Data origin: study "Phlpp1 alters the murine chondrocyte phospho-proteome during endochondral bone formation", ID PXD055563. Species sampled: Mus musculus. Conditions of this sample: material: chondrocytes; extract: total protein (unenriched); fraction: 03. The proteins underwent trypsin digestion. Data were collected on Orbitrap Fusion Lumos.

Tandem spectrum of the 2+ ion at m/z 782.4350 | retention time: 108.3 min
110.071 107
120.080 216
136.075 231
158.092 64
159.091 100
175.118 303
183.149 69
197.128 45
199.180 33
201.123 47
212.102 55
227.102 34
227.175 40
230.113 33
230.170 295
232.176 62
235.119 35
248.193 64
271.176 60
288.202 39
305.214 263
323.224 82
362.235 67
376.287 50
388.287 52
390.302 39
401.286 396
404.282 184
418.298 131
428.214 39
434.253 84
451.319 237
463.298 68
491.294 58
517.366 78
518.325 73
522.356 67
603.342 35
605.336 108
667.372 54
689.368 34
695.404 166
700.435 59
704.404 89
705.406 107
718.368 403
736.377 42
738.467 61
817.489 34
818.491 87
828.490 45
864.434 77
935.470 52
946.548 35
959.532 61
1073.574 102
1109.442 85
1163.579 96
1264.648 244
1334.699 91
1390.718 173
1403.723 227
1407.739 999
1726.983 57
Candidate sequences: {"(tmtpro)-WNMQALDIIR": 0.99}
PTMs: a TMTpro tag on the N-terminus; Chemical formula: C64[13C]7H115N17[15N]2O18S; Calculated monoisotopic mass: 1562.8564 Da; Bonds covered: 8 of 9; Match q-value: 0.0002; Species: Mus musculus; Neutral mass: 1562.855 Da; Order not fixed by the main ion series: L6-D7
Assignments: 175.12 -> y1, 288.20 -> y2, 401.29 -> y3, 700.44 -> y6, 828.49 -> y7, 959.53 -> y8, 1073.57 -> y9, 491.29 -> b1, 605.34 -> b2, 736.38 -> b3, 864.43 -> b4, 935.47 -> b5, 1163.58 -> b7, 158.09 -> y1-17, 271.18 -> y2-17, 718.37 -> b3-18, 463.30 -> a1, 428.21 -> int. QALD, 159.09 -> Imm-W, 305.21 -> whole tag